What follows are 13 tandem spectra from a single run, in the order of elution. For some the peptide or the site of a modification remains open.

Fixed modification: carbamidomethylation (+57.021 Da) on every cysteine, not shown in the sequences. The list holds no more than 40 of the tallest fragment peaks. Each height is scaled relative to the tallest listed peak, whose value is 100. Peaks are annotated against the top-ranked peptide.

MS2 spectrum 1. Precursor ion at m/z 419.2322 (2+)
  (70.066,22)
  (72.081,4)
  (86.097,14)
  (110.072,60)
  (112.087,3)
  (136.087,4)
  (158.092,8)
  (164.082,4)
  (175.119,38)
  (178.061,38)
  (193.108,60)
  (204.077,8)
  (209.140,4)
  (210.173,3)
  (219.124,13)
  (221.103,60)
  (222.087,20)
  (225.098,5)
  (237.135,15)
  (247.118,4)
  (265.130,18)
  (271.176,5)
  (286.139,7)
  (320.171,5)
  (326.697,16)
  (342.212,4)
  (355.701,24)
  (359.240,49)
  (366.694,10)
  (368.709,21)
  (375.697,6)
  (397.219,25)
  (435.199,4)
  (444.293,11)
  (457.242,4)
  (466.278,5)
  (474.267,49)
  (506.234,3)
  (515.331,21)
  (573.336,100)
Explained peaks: 573.34 = y5 | 110.07 = H immonium | 359.24 = y3 | 474.27 = y4 | 175.12 = y1 | 355.70 = y6(2+) | 265.13 = b2 | 237.14 = a2 | 86.10 = L/I immonium | 158.09 = y1-17 | 286.14 = VDA internal | 271.18 = y2-17 | 247.12 = b2-18 | 72.08 = V immonium | 457.24 = y4-17 | 342.21 = y3-17 | 112.09 = R-17 immonium
Call: [+26.0157]-THVDALR, strong

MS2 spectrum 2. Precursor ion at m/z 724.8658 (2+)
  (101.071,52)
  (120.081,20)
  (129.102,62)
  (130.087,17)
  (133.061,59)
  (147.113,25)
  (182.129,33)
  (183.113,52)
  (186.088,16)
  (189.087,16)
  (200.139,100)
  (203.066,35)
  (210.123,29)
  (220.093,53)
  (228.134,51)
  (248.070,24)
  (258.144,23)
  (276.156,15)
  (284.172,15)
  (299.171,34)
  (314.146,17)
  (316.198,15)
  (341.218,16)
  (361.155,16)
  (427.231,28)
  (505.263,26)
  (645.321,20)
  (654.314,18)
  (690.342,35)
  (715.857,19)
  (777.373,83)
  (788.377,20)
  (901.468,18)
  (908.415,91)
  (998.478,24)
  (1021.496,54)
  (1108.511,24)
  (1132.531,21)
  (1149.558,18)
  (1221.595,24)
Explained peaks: 200.14 = a2 | 133.06 = y1 | 220.09 = y2 | 101.07 = a1 | 228.13 = b2 | 203.07 = y2-17 | 210.12 = b2-18 | 1221.60 = y11 | 998.48 = b9-17 | 1108.51 = y10 | 258.14 = EK internal | 715.86 = p-18(2+) | 654.31 = b6-17 | 189.09 = TS internal | 341.22 = b3
Call: QVLSNEKTDLTSN, strong

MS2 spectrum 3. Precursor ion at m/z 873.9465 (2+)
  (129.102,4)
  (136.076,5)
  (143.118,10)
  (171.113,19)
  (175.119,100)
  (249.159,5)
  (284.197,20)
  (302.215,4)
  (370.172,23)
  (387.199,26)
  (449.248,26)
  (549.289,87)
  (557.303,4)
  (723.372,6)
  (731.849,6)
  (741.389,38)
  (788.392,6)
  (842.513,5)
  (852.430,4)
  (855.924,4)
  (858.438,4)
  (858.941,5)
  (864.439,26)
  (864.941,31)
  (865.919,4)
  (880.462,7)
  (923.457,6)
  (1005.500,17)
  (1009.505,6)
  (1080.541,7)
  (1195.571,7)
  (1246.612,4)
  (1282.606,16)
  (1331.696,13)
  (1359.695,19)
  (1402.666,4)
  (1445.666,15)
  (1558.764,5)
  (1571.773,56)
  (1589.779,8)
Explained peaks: 175.12 = y1 | 1571.77 = b15 | 741.39 = y7 | 864.94 = p-17(2+) | 864.44 = p-18(2+) | 449.25 = y8(2+) | 387.20 = y3 | 370.17 = y3-17 | 171.11 = GI internal | 1359.70 = b13 | 1005.50 = b9 | 1331.70 = a13 | 143.12 = GI-28 internal | 880.46 = y8-17 | 1080.54 = y10-18 | 1195.57 = y11-17 | 723.37 = y7-18 | 136.08 = Y immonium | 1246.61 = b12 | 557.30 = y5
Call: TVIYGNSNRPSGIPDR at M+1, strong

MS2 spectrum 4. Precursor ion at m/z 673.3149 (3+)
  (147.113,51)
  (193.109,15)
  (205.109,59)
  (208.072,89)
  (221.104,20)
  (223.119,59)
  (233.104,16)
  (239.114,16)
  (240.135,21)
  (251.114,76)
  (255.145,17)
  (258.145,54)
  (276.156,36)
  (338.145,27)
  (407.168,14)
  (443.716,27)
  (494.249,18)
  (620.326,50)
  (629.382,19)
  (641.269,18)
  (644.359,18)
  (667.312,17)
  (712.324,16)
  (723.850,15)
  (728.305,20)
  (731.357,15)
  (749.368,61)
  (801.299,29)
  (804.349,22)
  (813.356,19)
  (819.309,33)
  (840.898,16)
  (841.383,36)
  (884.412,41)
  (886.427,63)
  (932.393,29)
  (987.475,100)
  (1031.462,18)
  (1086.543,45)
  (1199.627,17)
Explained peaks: 987.48 = y9 | 251.11 = b2 | 886.43 = y8 | 749.37 = y7 | 223.12 = a2 | 258.15 = y2-18 | 147.11 = y1 | 620.33 = y6 | 1086.54 = y10 | 884.41 = y16(2+) | 276.16 = y2 | 819.31 = b7 | 932.39 = b8 | 801.30 = b7-18 | 443.72 = y8(2+) | 338.15 = b3 | 221.10 = TH-18 internal | 813.36 = b15-18(2+) | 1031.46 = b9 | 641.27 = b6-18 | 667.31 = p-18(3+) | 1199.63 = y11 | 239.11 = TH internal | 840.90 = y15(2+) | 233.10 = b2-18 | 723.85 = y13(2+) | 731.36 = y7-18 | 407.17 = b4-18
Call: [+26.0157]-SHSSFSCLVTHEGSTVEK, strong

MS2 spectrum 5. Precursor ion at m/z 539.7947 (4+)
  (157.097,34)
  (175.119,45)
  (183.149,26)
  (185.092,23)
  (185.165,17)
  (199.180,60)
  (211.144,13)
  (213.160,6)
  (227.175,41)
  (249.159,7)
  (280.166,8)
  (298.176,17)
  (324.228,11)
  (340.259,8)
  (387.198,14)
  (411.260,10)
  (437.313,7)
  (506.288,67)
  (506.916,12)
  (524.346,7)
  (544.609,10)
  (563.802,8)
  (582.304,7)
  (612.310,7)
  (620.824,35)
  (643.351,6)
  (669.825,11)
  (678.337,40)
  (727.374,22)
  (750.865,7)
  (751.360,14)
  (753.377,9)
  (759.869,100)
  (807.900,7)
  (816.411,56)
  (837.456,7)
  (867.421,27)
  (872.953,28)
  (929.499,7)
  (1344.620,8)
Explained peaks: no ion series assigned
Call: unassigned

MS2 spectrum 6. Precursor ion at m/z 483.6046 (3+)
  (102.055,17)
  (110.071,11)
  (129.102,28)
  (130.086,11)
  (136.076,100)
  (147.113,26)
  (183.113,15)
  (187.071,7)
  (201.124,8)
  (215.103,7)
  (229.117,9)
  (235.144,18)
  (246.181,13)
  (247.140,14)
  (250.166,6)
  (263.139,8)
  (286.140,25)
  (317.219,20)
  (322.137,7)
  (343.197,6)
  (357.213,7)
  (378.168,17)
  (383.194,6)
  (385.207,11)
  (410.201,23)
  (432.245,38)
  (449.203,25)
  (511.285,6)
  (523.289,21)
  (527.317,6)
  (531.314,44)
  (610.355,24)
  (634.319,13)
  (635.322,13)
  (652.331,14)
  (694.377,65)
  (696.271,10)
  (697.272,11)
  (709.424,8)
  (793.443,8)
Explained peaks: 136.08 = Y immonium | 694.38 = y6 | 531.31 = y5 | 432.25 = y4 | 129.10 = y1-18 | 147.11 = y1 | 286.14 = VDA internal | 449.20 = YVDA internal | 317.22 = y3 | 235.14 = VY-28 internal | 378.17 = YVD internal | 246.18 = y2 | 130.09 = y1-17 | 385.21 = VDAV internal | 229.12 = DL internal | 263.14 = VY internal | 793.44 = y7 | 201.12 = DL-28 internal | 215.10 = VD internal | 357.21 = KDL internal | 187.07 = DA internal | 527.32 = b5 | 343.20 = b3
Call: VKDLAT[+27.9949]VYVDAVK, moderate

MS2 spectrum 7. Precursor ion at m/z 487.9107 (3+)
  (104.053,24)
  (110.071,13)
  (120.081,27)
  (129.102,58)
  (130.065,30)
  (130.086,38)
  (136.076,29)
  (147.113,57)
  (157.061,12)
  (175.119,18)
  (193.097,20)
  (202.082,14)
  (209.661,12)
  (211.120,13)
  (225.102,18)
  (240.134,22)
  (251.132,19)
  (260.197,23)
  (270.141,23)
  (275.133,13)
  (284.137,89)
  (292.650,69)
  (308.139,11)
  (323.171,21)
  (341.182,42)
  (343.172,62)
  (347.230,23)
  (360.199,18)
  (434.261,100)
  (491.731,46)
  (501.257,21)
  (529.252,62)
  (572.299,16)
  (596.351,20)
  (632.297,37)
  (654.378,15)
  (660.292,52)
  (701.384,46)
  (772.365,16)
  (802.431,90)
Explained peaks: 434.26 = y4 | 802.43 = y8 | 343.17 = b3 | 529.25 = b4 | 129.10 = y1-18 | 147.11 = y1 | 660.29 = b5 | 701.38 = y7 | 130.09 = y1-17 | 632.30 = a5 | 104.05 = M immonium | 260.20 = y2 | 347.23 = y3 | 501.26 = a4 | 211.12 = b2-17
Call: ARDWMTD[-18.0106]GISSLK, moderate

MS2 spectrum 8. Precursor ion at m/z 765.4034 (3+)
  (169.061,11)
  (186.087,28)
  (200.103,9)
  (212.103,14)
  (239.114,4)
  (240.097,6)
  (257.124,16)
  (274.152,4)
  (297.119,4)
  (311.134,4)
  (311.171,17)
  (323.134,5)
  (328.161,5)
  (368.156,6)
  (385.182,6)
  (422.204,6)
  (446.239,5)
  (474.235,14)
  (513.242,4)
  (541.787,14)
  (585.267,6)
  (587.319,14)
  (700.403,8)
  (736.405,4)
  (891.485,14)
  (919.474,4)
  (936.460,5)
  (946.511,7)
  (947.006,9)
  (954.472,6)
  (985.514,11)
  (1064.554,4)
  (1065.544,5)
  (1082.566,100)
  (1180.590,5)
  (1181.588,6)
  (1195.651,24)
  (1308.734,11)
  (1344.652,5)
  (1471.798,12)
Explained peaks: no ion series assigned
Call: no reliable match

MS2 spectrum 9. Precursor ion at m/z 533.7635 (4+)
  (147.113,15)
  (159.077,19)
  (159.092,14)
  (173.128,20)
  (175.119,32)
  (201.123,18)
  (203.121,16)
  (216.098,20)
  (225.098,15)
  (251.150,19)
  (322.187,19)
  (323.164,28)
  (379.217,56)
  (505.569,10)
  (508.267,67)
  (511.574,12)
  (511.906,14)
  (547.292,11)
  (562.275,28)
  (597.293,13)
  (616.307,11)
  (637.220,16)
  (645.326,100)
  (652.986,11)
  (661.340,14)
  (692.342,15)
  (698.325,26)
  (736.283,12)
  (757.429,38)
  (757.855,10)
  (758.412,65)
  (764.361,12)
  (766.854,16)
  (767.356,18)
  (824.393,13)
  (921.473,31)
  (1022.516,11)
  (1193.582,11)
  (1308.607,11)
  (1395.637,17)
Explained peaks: 645.33 = y4 | 508.27 = y3 | 758.41 = y5 | 175.12 = y1 | 921.47 = y6 | 323.16 = y4(2+) | 698.33 = y11(2+) | 173.13 = SL-28 internal | 216.10 = SQ internal | 322.19 = y2 | 159.08 = b2 | 251.15 = LH internal | 201.12 = SL internal | 767.36 = y12(2+) isotope | 1395.64 = y11 | 766.85 = y12(2+) | 225.10 = HS internal | 511.91 = y12(3+) isotope | 159.09 = W immonium | 597.29 = y9(2+) | 511.57 = y12(3+) | 1308.61 = y10 | 1022.52 = y7 | 1193.58 = y9 | 757.86 = y12-18(2+)
Call: ASQSLLHSN[+0.9840]GNTYLHWFR, very strong

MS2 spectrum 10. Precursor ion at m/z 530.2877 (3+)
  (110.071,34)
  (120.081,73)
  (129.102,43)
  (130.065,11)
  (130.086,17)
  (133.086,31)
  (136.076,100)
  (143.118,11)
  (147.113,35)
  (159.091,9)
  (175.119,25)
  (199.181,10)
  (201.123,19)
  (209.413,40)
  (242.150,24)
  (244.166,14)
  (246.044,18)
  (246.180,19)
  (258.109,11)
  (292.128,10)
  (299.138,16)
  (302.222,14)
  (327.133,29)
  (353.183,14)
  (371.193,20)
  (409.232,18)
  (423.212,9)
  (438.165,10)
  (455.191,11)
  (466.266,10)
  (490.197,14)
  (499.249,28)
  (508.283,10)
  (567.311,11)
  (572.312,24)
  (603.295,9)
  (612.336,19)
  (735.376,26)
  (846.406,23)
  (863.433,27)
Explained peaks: 136.08 = Y immonium | 129.10 = y1-18 | 147.11 = y1 | 327.13 = YY internal | 499.25 = b5 | 863.43 = y6 | 735.38 = y5 | 242.15 = b3 | 572.31 = y4 | 846.41 = y6-17 | 371.19 = b4 | 612.34 = b6 | 246.18 = y2 | 130.09 = y1-17 | 299.14 = YY-28 internal | 353.18 = b4-18 | 490.20 = YYY internal | 258.11 = EQ internal | 455.19 = QYY internal | 292.13 = QY internal
Call: AGIEQLIQYYYVK at M+1, very strong

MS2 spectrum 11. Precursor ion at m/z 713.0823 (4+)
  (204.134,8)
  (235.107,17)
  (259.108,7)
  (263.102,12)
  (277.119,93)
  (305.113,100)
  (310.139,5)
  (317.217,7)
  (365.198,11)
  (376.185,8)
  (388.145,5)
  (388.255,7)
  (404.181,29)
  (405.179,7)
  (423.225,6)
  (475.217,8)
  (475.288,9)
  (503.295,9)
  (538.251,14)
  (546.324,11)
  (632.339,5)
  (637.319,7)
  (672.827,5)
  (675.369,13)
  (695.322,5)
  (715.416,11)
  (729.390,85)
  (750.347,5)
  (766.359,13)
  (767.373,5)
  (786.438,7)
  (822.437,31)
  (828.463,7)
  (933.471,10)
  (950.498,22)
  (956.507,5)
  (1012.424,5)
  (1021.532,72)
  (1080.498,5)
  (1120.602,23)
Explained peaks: 729.39 = y6 | 235.11 = a2 | 538.25 = PPDID internal | 263.10 = b2 | 365.20 = y6(2+) | 503.30 = y4 | 828.46 = y7 | 637.32 = PPDIDV internal | 423.23 = PPDI internal | 310.14 = PPD internal | 632.34 = y5 | 956.51 = y8 | 388.15 = QSN[+0.9840]G internal
Call: DFYPPDIDVEWQSN[+0.9840]GQQVPETNIR at M+1, moderate

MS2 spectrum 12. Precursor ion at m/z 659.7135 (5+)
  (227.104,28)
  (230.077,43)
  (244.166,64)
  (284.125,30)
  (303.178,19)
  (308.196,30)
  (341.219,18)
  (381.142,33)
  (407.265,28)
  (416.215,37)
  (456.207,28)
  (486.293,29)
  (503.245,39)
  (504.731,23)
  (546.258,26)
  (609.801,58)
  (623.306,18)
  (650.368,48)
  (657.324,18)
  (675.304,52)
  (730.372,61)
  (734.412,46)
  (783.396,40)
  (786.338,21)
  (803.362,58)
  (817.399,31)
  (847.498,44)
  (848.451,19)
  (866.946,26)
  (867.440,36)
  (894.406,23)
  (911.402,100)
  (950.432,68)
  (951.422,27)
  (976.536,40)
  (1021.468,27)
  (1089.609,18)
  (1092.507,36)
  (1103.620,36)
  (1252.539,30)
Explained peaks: 911.40 = b8 | 950.43 = y7 | 803.36 = y6 | 609.80 = b11(2+) | 675.30 = y5 | 1092.51 = y9 | 308.20 = PPL internal | 284.13 = PDA internal | 1252.54 = y10 | 407.27 = PPLV internal | 456.21 = b8(2+) | 1021.47 = y8 | 546.26 = y4 | 504.73 = b9(2+) | 786.34 = y6-17 | 303.18 = y2 | 623.31 = PEPDAL internal
Call: HKDDNPGFPPLVTPEPDALCAAFQENEQR at M+2, strong

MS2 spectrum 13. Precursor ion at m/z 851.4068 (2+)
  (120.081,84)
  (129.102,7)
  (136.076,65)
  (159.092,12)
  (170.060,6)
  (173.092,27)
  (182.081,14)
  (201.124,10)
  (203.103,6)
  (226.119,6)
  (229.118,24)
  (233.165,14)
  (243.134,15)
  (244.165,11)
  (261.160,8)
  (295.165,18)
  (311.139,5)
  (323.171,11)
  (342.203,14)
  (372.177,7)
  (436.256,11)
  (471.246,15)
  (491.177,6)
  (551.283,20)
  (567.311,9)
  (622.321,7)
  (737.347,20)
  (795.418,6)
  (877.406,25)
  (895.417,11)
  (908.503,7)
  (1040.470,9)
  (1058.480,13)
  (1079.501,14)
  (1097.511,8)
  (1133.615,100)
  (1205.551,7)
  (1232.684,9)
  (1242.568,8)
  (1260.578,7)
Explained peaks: 120.08 = F immonium | 136.08 = Y immonium | 551.28 = PPQLD internal | 295.17 = y2 | 1079.50 = b11-18 | 182.08 = y1 | 323.17 = PPQ internal | 436.26 = PPQL internal | 1097.51 = b11 | 1242.57 = b12-18 | 622.32 = PPQLDA internal | 1260.58 = b12 | 203.10 = b2
Call: TTPPQLDADGTYFLY, strong

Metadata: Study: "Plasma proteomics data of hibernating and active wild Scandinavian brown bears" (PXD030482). The specimen is from Ursus arctos arctos. Plasma proteomics of wild subadult Scandinavian brown bears sampled during hibernation (winter) and in the active state (summer). Paired winter and summer samples from the same bears allow identification of proteins linked to hibernation physiology. EDTA plasma denatured with deoxycholate, reduced, alkylated, 50K MWCO filtration, permeate trypsin digested, StageTip desalted; nanoLC (C18, 60 min gradient) Q Exactive HF, data-dependent top-20 HCD, positive mode. Sample details: material: blood plasma (EDTA); extract: 50K MWCO filter permeate. Proteins were digested with trypsin. Setup: Q Exactive HF, HCD.